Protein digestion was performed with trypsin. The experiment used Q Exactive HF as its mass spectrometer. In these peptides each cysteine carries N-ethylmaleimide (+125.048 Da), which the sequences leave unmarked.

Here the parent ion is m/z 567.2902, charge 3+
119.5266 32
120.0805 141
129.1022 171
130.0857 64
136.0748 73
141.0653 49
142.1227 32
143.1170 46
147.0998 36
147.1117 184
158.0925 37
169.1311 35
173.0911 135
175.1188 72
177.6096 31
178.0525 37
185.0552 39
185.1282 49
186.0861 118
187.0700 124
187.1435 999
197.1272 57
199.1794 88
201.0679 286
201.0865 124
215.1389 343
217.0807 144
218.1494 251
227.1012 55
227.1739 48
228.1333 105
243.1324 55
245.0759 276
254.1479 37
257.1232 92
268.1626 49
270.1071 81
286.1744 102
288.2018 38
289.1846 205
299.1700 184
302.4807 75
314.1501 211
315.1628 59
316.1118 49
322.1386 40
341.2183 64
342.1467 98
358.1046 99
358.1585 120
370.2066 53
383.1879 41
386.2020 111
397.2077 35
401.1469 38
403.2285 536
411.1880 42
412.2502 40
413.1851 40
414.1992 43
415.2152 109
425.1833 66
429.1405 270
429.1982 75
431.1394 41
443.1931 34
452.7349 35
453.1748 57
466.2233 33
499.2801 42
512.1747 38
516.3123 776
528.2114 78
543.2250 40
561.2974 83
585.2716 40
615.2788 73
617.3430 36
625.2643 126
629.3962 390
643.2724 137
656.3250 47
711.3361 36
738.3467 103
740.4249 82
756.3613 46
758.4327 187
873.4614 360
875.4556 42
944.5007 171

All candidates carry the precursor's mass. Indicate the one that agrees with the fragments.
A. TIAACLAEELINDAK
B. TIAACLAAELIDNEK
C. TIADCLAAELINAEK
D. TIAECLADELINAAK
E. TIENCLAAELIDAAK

D, TIAECLADELINAAK.

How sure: 0.99
Annotation:
187.1435	a2+
516.3123	y5+
403.2285	y4+
629.3962	y6+
873.4614	y8+
215.1389	b2+
245.0759	internal DE
429.1405	internal AEC
218.1494	y2+
314.1501	internal CL-CO
289.1846	y3+
758.4327	y7+
299.1700	internal INA
147.1117	y1+
129.1022	y1-H2O+
944.5007	y9+
217.0807	internal DE-CO
643.2724	b5+
173.0911	internal AE-CO
625.2643	b5-H2O+
201.0865	internal AE
187.0700	internal AD
358.1585	internal DEL
186.0861	internal NA
386.2020	y4-NH3+
415.2152	b4+
228.1333	internal IN
738.3467	b6-H2O+
286.1744	b3+
358.1046	internal EC
342.1467	internal CL
257.1232	internal NAA
199.1794	internal LI-CO
740.4249	y7-H2O+
528.2114	internal CLAD
429.1982	internal LADE
615.2788	a5+
130.0857	y1-NH3+
341.2183	internal LIN
197.1272	b2-H2O+
243.1324	internal EL
370.2066	internal INAA
268.1626	b3-H2O+
185.1282	internal IA
316.1118	internal ADE
227.1739	internal LI
756.3613	b6+
499.2801	y5-NH3+
413.1851	internal CLA
412.2502	internal LINA
158.0925	internal NA-CO
397.2077	b4-H2O+